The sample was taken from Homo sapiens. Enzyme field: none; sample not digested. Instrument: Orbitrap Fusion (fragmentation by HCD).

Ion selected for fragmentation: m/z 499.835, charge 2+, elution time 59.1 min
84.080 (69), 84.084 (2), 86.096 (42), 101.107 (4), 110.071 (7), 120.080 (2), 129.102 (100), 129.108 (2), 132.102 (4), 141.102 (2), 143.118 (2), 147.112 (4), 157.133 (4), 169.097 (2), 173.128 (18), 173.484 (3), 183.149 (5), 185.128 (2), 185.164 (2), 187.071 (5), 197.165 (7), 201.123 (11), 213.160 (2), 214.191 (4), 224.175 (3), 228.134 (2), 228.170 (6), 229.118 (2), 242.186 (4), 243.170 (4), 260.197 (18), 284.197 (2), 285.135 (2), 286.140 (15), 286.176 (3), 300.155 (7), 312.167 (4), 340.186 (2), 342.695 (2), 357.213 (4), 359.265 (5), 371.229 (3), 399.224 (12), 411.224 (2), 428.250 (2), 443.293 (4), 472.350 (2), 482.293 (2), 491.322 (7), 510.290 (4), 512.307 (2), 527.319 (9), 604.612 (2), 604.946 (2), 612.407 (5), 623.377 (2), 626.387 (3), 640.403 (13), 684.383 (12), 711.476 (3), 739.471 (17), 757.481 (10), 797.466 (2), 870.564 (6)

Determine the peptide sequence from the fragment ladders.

The precursor ion at m/z 499.835 carries charge 2+, so its neutral mass is 997.655 Da.

y ions in order from the C-terminus, measured from water plus a proton (19.018):
y1 132.102: +113.084 = L/I
y2 260.197: +128.095 = K
y3 359.265: +99.068 = V
y4 472.350: +113.085 = L/I
y? 757.481: +285.131 = possibly E + R, or V + W
y? 870.564: +113.083 = L/I
Delta (MH+ - last y): 128.10 = K

b series, reading in from the N-terminus, initial value a proton (1.007):
b2 242.186: +241.179 = possibly K + L/I
b3 357.213: +115.027 = D
b4 428.250: +71.037 = A
b5 527.319: +99.069 = V
b6 640.403: +113.084 = L/I
b7 739.471: +99.068 = V
MH+ less water exceeds the last b ion by 241.18, corresponding to possibly K + L/I

matched_peptide = KIDAVIVKL; calculated_mass = 997.654 Da. Note that the steps do not separate L from I.

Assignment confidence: 99%
Interpreted peaks:
- y1, 132.102
- y2, 260.197
- y3, 359.265
- y4, 472.350
- y7, 757.481
- y8, 870.564
- b2, 242.186
- b3, 357.213
- b4, 428.250
- b5, 527.319
- b6, 640.403
- b7, 739.471
- y2-NH3, 243.170
- b2-H2O, 224.175
- b3-NH3, 340.186
- b4-NH3, 411.224
- b5-NH3, 510.290
- b6-NH3, 623.377
- a1, 101.107
- a2, 214.191
- a6, 612.407
- a7, 711.476
- precursor-NH3++, 491.322
- internal AVI, 284.197
- internal DAV, 286.140
- internal IDA, 300.155
- internal IDAV, 399.224
- immonium K-NH3, 84.080
- immonium L/I, 86.096